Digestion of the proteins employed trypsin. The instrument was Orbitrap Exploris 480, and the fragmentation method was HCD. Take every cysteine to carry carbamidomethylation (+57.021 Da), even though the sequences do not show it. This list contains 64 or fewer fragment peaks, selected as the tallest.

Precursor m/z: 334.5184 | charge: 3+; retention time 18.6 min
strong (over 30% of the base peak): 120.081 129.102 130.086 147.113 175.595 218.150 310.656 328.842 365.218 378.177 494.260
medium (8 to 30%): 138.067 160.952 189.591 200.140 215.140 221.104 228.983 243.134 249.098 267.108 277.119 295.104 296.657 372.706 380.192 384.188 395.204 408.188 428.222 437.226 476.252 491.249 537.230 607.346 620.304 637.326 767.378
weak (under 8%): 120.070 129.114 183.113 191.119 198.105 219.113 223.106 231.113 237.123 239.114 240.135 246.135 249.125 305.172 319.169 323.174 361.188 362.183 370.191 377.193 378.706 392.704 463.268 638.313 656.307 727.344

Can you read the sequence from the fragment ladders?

The precursor sits at m/z 334.5184 with charge 3+, so the neutral mass is 1000.533 Da.

The y series goes from the C-terminus, and its starting value is water plus a proton (19.018):
y1 147.113: +128.095 = K
y2 218.150: +71.037 = A
y3 365.218: +147.068 = F
y4 494.260: +129.042 = E
y5 607.346: +113.086 = L/I
Subtracting the last y ion from MH+: 394.19 = unidentified residues

In the b series, reading runs from the N-terminus and begins at a proton (1.007):
b? 395.204: +394.197 = unidentified residues
b? 637.326: +242.122 = possibly E + L/I, or K + N (order not shown)
Delta (MH+ - H2O - last b): 346.20 = unidentified residues

That gives [394.197]LEFAK; these steps do not settle the rest. I and L are not distinguished.

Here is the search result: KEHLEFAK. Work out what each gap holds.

KEH accounts for the 394.197 gap (calc. 394.196).
The whole peptide comes to 1000.534 Da, against 1000.533 measured.

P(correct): 99%
Fragment matches:
ion	m/z
immonium F	120.08
y1-18	129.10
y1-17	130.09
y1	147.11
y3^2	183.11
b3-17^2	189.59
FA-28 internal	191.12
b3^2	198.11
y2-18	200.14
LE-28 internal	215.14
y2	218.15
FA internal	219.11
EH-28 internal	239.11
b2-18	240.14
LE internal	243.13
b4-17^2	246.14
EH-18 internal	249.10
EF-28 internal	249.13
EH internal	267.11
EF internal	277.12
b5-17^2	310.66
b5^2	319.17
p-17^3	328.84
EHL-18 internal	362.18
y3	365.22
y6^2	372.71
b3-18	377.19
b3-17	378.18
EHL internal	380.19
b6-17^2	384.19
b6^2	392.70
b3	395.20
b7^2	428.22
y7^2	437.23
y4-18	476.25
y4	494.26
y5	607.35
b5-17	620.30
b5	637.33
b6-17	767.38